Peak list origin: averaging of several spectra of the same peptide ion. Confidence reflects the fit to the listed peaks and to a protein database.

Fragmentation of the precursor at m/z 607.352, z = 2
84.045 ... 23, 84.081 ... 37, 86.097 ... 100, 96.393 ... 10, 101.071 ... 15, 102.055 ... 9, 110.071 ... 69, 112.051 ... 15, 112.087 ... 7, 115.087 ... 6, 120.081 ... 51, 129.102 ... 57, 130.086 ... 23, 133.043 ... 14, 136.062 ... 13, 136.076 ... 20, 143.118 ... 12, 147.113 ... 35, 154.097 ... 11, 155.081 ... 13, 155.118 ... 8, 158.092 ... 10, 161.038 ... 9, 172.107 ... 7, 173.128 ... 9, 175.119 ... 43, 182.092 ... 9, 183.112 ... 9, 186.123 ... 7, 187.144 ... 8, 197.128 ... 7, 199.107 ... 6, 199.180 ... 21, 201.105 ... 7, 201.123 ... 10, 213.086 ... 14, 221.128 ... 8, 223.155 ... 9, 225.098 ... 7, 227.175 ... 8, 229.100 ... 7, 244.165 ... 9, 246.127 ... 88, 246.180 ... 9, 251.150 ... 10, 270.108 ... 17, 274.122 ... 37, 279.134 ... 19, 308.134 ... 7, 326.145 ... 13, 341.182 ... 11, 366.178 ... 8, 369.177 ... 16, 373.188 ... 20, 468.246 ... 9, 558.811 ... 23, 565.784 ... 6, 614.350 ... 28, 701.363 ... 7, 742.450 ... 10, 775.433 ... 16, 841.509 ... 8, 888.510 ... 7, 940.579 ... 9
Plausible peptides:
1. C[Carbamidomethyl]IVVKPGDVVK (99%)
Monoisotopic mass: 1212.6900 Da
Share of listed intensity explained: 45%
Taxon: Escherichia coli
Fragment matches: 86.097 [immonium L/I], 246.127 [a2+], 129.102 [y1-H2O+], 84.081 [immonium K-NH3], 274.122 [b2+], 147.113 [y1+], 614.350 [y6+], 130.086 [y1-NH3+], 373.188 [b3+], 270.108 [internal PGD], 369.177 [internal PGDV], 133.043 [a1+], 742.450 [y7+], 940.579 [y9+], 246.180 [y2+], 468.246 [internal PGDVV], 841.509 [y8+]

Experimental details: Sample organism: Escherichia coli. Ions fragmented via HCD.